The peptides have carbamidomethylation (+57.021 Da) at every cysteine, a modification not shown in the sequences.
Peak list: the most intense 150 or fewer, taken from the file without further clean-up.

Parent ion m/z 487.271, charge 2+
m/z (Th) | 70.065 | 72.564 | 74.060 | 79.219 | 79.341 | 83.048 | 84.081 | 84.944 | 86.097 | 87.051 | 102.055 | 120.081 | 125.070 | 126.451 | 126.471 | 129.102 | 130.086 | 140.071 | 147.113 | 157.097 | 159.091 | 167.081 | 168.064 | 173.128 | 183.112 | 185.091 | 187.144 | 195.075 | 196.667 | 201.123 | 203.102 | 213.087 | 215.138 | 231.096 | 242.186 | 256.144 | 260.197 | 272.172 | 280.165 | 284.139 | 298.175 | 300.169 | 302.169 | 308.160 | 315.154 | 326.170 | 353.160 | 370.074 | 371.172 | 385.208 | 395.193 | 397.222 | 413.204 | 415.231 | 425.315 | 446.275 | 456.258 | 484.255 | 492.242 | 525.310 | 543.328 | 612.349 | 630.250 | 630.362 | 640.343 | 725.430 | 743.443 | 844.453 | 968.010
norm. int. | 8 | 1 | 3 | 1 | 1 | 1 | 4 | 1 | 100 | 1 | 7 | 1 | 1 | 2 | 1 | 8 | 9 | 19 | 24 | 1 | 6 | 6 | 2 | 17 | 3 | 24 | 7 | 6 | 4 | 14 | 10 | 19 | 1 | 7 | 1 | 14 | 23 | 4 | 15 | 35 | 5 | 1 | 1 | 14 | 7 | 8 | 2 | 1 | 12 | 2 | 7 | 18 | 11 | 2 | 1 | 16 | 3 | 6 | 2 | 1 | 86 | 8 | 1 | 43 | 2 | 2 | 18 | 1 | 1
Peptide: ETLSPWLK (secure, 99%)
Chemical formula: C46H72N10O13; Share of listed intensity explained: 87%; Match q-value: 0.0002; Taxon: Sordaria macrospora; Neutral mass: 972.527 Da; Stretches of unproven order: E1-T2
Assigned peaks: imm(P) = 70.065, imm(T) = 74.060, imm(K-NH3) = 84.081, imm(L/I) = 86.097, a1+ = 102.055, y1-H2O+ = 129.102, y1-NH3+ = 130.086, y1+ = 147.113, internal-SP-CO = 157.097, imm(W) = 159.091, internal-SP-H2O = 167.081, internal-LS-CO = 173.128, internal-LS-H2O = 183.112, internal-SP = 185.091, internal-TL-CO = 187.144, internal-LS = 201.123, a2+ = 203.102, b2-H2O+ = 213.087, internal-TL = 215.138, b2+ = 231.096, y2-H2O+ = 242.186, internal-PW-CO = 256.144, y2+ = 260.197, internal-LSP-H2O = 280.165, internal-PW = 284.139, internal-LSP = 298.175, internal-WL = 300.169, internal-TLS = 302.169, b3-H2O+ = 326.170, internal-SPW-H2O = 353.160, internal-SPW = 371.172, internal-PWL = 397.222, b4-H2O+ = 413.204, y3+ = 446.275, internal-LSPW = 484.255, y4+ = 543.328, y5-H2O+ = 612.349, y5+ = 630.362, y6-H2O+ = 725.430, y6+ = 743.443

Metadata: The sample was obtained from Sordaria macrospora. Experimental condition: strain: R19027 (wild type); genotype: wild type; genome: PRJNA391581; material: mycelium; time: 7 days; medium: BMM liquid medium; method: trypsin digestion, pH 8. Peptides were generated by digestion with trypsin.